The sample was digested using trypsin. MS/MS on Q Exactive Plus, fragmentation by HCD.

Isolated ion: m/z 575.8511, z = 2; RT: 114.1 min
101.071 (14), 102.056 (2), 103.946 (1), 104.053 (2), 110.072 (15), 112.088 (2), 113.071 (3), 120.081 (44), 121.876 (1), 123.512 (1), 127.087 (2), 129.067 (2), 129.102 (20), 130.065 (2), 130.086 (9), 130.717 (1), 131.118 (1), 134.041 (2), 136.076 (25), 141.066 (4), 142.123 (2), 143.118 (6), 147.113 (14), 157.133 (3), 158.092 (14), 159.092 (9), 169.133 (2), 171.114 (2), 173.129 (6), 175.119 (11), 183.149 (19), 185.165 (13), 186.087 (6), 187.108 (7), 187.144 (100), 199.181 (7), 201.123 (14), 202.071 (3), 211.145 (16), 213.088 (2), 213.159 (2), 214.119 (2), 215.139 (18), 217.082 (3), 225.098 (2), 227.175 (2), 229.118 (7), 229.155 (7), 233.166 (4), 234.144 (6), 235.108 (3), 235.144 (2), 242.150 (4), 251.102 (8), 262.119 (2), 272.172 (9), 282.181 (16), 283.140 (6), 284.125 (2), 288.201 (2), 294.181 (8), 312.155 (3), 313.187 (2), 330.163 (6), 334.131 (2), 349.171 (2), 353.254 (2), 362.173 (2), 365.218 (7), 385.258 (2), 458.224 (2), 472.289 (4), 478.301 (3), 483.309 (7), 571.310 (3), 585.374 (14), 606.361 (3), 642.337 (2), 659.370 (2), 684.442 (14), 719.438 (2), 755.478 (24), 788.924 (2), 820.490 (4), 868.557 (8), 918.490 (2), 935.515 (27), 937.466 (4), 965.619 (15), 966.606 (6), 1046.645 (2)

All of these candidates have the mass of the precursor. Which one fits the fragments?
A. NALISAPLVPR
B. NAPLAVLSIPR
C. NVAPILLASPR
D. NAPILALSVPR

B
Count the b and y ions that match: 5 for A, 12 for B, 3 for C and 8 for D.

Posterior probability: 99%
Peaks accounted for:
112.088  imm R-NH3
158.092  a2
175.119  y1
186.087  b2
272.172  y2
283.140  b3
385.258  y3
472.289  y4
483.309  y9++
585.374  y5
684.442  y6
755.478  y7
868.557  y8
965.619  y9
Probable co-eluting peptide: TLDTIQLAFK [z=2] - y1 147.113, b2 215.139, y2 294.181, b3 330.163, y3 365.218, y4 478.301, y5 606.361, y7 820.490, y8 935.515